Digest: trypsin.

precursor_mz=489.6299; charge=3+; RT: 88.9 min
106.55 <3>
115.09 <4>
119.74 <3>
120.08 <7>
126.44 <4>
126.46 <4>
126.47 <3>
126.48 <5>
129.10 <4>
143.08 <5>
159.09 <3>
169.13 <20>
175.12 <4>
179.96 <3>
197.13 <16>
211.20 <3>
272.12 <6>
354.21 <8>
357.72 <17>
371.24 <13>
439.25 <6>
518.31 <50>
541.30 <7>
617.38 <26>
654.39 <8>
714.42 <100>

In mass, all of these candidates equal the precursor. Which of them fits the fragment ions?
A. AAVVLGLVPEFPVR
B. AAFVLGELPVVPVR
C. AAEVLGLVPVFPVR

C

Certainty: 99%
Peak annotations: {"y1": 175.12, "y3": 371.24, "y4": 518.31, "y5": 617.38, "y6": 714.42, "y6²⁺": 357.72, "b2": 143.08, "b3": 272.12, "b6": 541.30, "b7": 654.39, "y3-NH3": 354.21, "a2": 115.09, "int. VP-CO": 169.13, "int. VP": 197.13, "F immonium": 120.08}